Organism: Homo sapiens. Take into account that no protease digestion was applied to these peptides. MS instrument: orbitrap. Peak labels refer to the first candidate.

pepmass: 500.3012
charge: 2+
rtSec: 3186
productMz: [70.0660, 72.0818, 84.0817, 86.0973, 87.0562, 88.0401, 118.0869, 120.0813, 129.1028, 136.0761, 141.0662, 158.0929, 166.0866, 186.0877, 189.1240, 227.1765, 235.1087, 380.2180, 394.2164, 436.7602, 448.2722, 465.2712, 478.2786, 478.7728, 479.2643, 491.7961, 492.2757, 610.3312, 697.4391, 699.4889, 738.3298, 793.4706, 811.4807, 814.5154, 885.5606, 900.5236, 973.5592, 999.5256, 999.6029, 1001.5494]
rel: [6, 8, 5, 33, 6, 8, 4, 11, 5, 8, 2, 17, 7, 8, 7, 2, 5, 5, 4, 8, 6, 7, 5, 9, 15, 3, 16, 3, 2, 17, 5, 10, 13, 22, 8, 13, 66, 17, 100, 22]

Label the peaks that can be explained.
- y1, 118.0869
- y2, 189.1240
- y6, 699.4889
- y7, 814.5154
- y8, 885.5606
- b2, 186.0877
- b7, 811.4807
- b7-18, 793.4706
- a1, 87.0562
- a2, 158.0929
- precursor, 999.6029
- imm(V), 72.0818
- imm(K-17), 84.0817
- imm(L/I), 86.0973
- imm(D), 88.0401

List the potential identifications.
NADLRKLAV
ID confidence: confident

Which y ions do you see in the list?
y1, y2, y6, y7 and y8.

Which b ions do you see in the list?
b2 and b7.

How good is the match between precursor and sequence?
The m/z should be 500.3009 in theory, so the error is +0.6 ppm.